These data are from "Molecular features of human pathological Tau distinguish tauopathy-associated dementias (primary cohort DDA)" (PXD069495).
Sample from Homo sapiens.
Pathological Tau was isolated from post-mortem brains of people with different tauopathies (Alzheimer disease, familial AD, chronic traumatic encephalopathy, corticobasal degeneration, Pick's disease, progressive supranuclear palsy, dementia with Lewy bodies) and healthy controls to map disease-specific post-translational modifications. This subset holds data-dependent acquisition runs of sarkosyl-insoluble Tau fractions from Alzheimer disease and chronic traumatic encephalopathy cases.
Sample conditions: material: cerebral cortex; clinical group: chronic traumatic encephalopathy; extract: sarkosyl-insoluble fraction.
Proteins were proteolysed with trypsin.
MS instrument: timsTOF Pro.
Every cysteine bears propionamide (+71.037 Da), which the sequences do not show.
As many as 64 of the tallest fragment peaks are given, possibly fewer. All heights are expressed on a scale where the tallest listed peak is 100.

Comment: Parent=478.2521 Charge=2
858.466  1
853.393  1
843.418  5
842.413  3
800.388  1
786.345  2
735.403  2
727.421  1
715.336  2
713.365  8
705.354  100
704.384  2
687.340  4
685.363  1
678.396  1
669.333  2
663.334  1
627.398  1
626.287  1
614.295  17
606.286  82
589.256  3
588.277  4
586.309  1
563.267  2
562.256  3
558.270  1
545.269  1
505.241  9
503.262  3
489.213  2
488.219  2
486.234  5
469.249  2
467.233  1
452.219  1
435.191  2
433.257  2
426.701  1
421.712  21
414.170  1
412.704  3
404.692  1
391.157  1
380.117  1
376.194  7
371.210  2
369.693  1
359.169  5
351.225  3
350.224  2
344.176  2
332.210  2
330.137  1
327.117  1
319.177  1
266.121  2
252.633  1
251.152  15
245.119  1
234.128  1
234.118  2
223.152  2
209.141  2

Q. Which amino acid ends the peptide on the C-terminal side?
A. Arginine (R)

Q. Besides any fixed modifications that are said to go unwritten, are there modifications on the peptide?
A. Modifications to report: none.

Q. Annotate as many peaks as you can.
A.
- 223.152: a(2)
- 251.152: b(2)
- 319.177: y(3)
- 332.210: b(3)-18
- 344.176: y(7)-18^2
- 350.224: b(3)
- 359.169: y(4)-17
- 376.194: y(4)
- 412.704: y(8)-18^2
- 421.712: y(8)^2
- 433.257: b(4)-18
- 469.249: prec-18^2
- 488.219: y(5)-17
- 505.241: y(5)
- 588.277: y(6)-18
- 589.256: y(6)-17
- 606.286: y(6)
- 687.340: y(7)-18
- 705.354: y(7)
- 842.413: y(8)

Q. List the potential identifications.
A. LHVTEGSGR - secure